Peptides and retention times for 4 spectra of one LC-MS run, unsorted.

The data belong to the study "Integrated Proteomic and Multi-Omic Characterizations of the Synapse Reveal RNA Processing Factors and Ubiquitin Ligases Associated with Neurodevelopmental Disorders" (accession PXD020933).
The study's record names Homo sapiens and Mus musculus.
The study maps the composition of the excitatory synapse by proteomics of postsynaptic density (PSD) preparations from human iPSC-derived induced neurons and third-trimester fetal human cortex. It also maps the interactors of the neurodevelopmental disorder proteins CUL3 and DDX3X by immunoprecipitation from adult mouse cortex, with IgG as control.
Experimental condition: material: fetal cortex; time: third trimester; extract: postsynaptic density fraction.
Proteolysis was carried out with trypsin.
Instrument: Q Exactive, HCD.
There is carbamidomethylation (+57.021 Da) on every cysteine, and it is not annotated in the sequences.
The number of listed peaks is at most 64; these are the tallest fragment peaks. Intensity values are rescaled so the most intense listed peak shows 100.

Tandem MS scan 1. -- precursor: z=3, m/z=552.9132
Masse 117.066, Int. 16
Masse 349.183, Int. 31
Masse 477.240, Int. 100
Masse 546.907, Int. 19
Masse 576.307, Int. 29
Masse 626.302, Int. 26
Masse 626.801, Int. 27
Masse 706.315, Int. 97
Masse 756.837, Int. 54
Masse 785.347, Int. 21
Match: SGTCTRDESSVQSSR
Chance of being right: 0.99
Alternatives: none
Peak assignments:
Masse 117.066, Int. 16 <a2>
Masse 349.183, Int. 31 <y3>
Masse 477.240, Int. 100 <y4>
Masse 546.907, Int. 19 <precursor-H2O^3>
Masse 576.307, Int. 29 <y5>
Masse 626.302, Int. 26 <y11^2>
Masse 626.801, Int. 27 <y11^2 13C>
Masse 706.315, Int. 97 <y12^2>
Masse 756.837, Int. 54 <y13^2>
Masse 785.347, Int. 21 <y14^2>
Recorded at 8.2 min

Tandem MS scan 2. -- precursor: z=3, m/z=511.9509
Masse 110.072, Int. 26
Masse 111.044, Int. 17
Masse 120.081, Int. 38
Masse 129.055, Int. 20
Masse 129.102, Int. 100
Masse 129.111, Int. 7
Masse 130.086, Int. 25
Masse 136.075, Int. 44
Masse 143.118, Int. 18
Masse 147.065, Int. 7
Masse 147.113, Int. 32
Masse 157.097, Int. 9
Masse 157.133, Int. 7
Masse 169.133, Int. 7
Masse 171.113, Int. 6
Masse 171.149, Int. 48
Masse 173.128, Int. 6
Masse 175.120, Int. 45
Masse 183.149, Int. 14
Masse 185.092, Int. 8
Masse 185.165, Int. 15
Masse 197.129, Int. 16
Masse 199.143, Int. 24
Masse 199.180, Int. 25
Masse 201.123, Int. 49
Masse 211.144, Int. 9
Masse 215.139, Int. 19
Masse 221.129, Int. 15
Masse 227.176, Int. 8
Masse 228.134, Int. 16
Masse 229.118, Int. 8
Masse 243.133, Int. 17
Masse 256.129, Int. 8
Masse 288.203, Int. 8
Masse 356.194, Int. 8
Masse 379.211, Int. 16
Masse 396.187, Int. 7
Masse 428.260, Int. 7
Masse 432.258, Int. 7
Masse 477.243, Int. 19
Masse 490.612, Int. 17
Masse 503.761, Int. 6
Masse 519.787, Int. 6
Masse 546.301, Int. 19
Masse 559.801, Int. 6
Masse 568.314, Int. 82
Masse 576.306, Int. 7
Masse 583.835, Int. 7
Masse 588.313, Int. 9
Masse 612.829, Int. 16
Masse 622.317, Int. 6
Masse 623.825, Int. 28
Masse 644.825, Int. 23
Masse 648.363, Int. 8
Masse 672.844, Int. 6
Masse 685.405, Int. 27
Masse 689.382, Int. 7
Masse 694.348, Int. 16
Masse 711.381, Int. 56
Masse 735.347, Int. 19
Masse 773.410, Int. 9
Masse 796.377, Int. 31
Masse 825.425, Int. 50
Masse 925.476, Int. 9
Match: GVLEPLENLHKER
Chance of being right: 0.99
Alternatives: none
Peak assignments:
Masse 110.072, Int. 26 <imm H>
Masse 111.044, Int. 17 <n/a>
Masse 120.081, Int. 38 <n/a>
Masse 129.055, Int. 20 <n/a>
Masse 129.102, Int. 100 <a2>
Masse 129.111, Int. 7 <n/a>
Masse 130.086, Int. 25 <n/a>
Masse 136.075, Int. 44 <n/a>
Masse 143.118, Int. 18 <n/a>
Masse 147.065, Int. 7 <n/a>
Masse 147.113, Int. 32 <n/a>
Masse 157.097, Int. 9 <b2>
Masse 157.133, Int. 7 <n/a>
Masse 169.133, Int. 7 <n/a>
Masse 171.113, Int. 6 <n/a>
Masse 171.149, Int. 48 <n/a>
Masse 173.128, Int. 6 <n/a>
Masse 175.120, Int. 45 <y1>
Masse 183.149, Int. 14 <n/a>
Masse 185.092, Int. 8 <n/a>
Masse 185.165, Int. 15 <n/a>
Masse 197.129, Int. 16 <n/a>
Masse 199.143, Int. 24 <n/a>
Masse 199.180, Int. 25 <n/a>
Masse 201.123, Int. 49 <n/a>
Masse 211.144, Int. 9 <n/a>
Masse 215.139, Int. 19 <n/a>
Masse 221.129, Int. 15 <n/a>
Masse 227.176, Int. 8 <n/a>
Masse 228.134, Int. 16 <n/a>
Masse 229.118, Int. 8 <n/a>
Masse 243.133, Int. 17 <n/a>
Masse 256.129, Int. 8 <n/a>
Masse 288.203, Int. 8 <n/a>
Masse 356.194, Int. 8 <n/a>
Masse 379.211, Int. 16 <n/a>
Masse 396.187, Int. 7 <n/a>
Masse 428.260, Int. 7 <n/a>
Masse 432.258, Int. 7 <y3>
Masse 477.243, Int. 19 <n/a>
Masse 490.612, Int. 17 <n/a>
Masse 503.761, Int. 6 <n/a>
Masse 519.787, Int. 6 <y8^2>
Masse 546.301, Int. 19 <n/a>
Masse 559.801, Int. 6 <y9-NH3^2>
Masse 568.314, Int. 82 <y9^2>
Masse 576.306, Int. 7 <n/a>
Masse 583.835, Int. 7 <n/a>
Masse 588.313, Int. 9 <n/a>
Masse 612.829, Int. 16 <n/a>
Masse 622.317, Int. 6 <n/a>
Masse 623.825, Int. 28 <y10-H2O^2>
Masse 644.825, Int. 23 <n/a>
Masse 648.363, Int. 8 <n/a>
Masse 672.844, Int. 6 <n/a>
Masse 685.405, Int. 27 <n/a>
Masse 689.382, Int. 7 <y11^2>
Masse 694.348, Int. 16 <n/a>
Masse 711.381, Int. 56 <n/a>
Masse 735.347, Int. 19 <n/a>
Masse 773.410, Int. 9 <n/a>
Masse 796.377, Int. 31 <n/a>
Masse 825.425, Int. 50 <n/a>
Masse 925.476, Int. 9 <y7>
Recorded at 42.6 min

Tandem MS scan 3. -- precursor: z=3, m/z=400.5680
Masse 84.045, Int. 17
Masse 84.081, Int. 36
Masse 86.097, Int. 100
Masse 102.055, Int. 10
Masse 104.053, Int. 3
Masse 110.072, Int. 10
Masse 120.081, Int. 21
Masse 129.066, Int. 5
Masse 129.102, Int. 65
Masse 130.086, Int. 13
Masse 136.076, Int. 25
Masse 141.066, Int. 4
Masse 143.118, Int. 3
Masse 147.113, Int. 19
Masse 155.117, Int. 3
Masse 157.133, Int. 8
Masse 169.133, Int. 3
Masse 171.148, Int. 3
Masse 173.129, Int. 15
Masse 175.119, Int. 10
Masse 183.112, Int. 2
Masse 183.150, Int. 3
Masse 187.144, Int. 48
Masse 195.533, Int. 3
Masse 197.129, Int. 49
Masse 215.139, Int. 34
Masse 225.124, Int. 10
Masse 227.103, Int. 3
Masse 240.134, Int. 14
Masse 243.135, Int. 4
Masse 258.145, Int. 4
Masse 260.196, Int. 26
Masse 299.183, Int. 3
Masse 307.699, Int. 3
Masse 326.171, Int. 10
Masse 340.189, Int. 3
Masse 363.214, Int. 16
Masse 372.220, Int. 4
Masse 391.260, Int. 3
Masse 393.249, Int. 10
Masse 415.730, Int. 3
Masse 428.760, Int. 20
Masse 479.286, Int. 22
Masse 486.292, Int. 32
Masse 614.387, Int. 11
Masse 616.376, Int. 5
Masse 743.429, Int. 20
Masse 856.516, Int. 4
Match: ELTLEKPELK
Chance of being right: 0.99
Alternatives: none
Peak assignments:
Masse 84.045, Int. 17 <imm E-H2O>
Masse 84.081, Int. 36 <imm K-NH3>
Masse 86.097, Int. 100 <imm L/I>
Masse 102.055, Int. 10 <a1>
Masse 104.053, Int. 3 <n/a>
Masse 110.072, Int. 10 <n/a>
Masse 120.081, Int. 21 <n/a>
Masse 129.066, Int. 5 <n/a>
Masse 129.102, Int. 65 <y1-H2O>
Masse 130.086, Int. 13 <y1-NH3>
Masse 136.076, Int. 25 <n/a>
Masse 141.066, Int. 4 <n/a>
Masse 143.118, Int. 3 <n/a>
Masse 147.113, Int. 19 <y1>
Masse 155.117, Int. 3 <n/a>
Masse 157.133, Int. 8 <n/a>
Masse 169.133, Int. 3 <n/a>
Masse 171.148, Int. 3 <n/a>
Masse 173.129, Int. 15 <n/a>
Masse 175.119, Int. 10 <n/a>
Masse 183.112, Int. 2 <n/a>
Masse 183.150, Int. 3 <n/a>
Masse 187.144, Int. 48 <n/a>
Masse 195.533, Int. 3 <n/a>
Masse 197.129, Int. 49 <n/a>
Masse 215.139, Int. 34 <a2>
Masse 225.124, Int. 10 <b2-H2O>
Masse 227.103, Int. 3 <int. PE>
Masse 240.134, Int. 14 <int. EK-H2O>
Masse 243.135, Int. 4 <b2>
Masse 258.145, Int. 4 <int. EK>
Masse 260.196, Int. 26 <y2>
Masse 299.183, Int. 3 <y5-NH3^2>
Masse 307.699, Int. 3 <y5^2>
Masse 326.171, Int. 10 <b3-H2O>
Masse 340.189, Int. 3 <int. PEL>
Masse 363.214, Int. 16 <y6-H2O^2>
Masse 372.220, Int. 4 <y6^2>
Masse 391.260, Int. 3 <n/a>
Masse 393.249, Int. 10 <n/a>
Masse 415.730, Int. 3 <n/a>
Masse 428.760, Int. 20 <y7^2>
Masse 479.286, Int. 22 <y8^2>
Masse 486.292, Int. 32 <y4>
Masse 614.387, Int. 11 <y5>
Masse 616.376, Int. 5 <n/a>
Masse 743.429, Int. 20 <y6>
Masse 856.516, Int. 4 <y7>
Recorded at 38.9 min

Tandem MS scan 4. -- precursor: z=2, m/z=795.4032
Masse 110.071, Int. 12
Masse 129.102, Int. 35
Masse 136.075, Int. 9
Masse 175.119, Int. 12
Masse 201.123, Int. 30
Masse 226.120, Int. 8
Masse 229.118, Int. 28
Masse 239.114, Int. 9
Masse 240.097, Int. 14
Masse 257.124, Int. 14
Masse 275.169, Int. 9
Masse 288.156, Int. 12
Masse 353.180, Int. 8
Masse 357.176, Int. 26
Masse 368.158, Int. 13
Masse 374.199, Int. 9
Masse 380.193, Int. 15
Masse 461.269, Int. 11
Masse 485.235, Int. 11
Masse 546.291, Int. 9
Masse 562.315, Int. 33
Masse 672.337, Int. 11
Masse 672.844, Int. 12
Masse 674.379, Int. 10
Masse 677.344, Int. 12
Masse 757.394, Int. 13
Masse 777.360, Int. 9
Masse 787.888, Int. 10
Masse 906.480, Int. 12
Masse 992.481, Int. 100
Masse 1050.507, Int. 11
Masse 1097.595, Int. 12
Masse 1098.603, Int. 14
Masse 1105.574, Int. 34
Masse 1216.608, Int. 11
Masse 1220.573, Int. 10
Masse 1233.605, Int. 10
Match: VEQQLSDLDTSVQK
Chance of being right: 0.99
Alternatives: none
Peak assignments:
Masse 110.071, Int. 12 <n/a>
Masse 129.102, Int. 35 <y1-H2O>
Masse 136.075, Int. 9 <n/a>
Masse 175.119, Int. 12 <n/a>
Masse 201.123, Int. 30 <a2>
Masse 226.120, Int. 8 <n/a>
Masse 229.118, Int. 28 <b2>
Masse 239.114, Int. 9 <n/a>
Masse 240.097, Int. 14 <n/a>
Masse 257.124, Int. 14 <int. QQ>
Masse 275.169, Int. 9 <y2>
Masse 288.156, Int. 12 <int. TSV>
Masse 353.180, Int. 8 <n/a>
Masse 357.176, Int. 26 <b3>
Masse 368.158, Int. 13 <n/a>
Masse 374.199, Int. 9 <n/a>
Masse 380.193, Int. 15 <n/a>
Masse 461.269, Int. 11 <y4>
Masse 485.235, Int. 11 <b4>
Masse 546.291, Int. 9 <n/a>
Masse 562.315, Int. 33 <y5>
Masse 672.337, Int. 11 <y12-H2O^2>
Masse 672.844, Int. 12 <y12-H2O^2 13C>
Masse 674.379, Int. 10 <n/a>
Masse 677.344, Int. 12 <y6>
Masse 757.394, Int. 13 <n/a>
Masse 777.360, Int. 9 <n/a>
Masse 787.888, Int. 10 <n/a>
Masse 906.480, Int. 12 <n/a>
Masse 992.481, Int. 100 <y9>
Masse 1050.507, Int. 11 <n/a>
Masse 1097.595, Int. 12 <n/a>
Masse 1098.603, Int. 14 <n/a>
Masse 1105.574, Int. 34 <y10>
Masse 1216.608, Int. 11 <y11-NH3>
Masse 1220.573, Int. 10 <n/a>
Masse 1233.605, Int. 10 <n/a>
Recorded at 42.4 min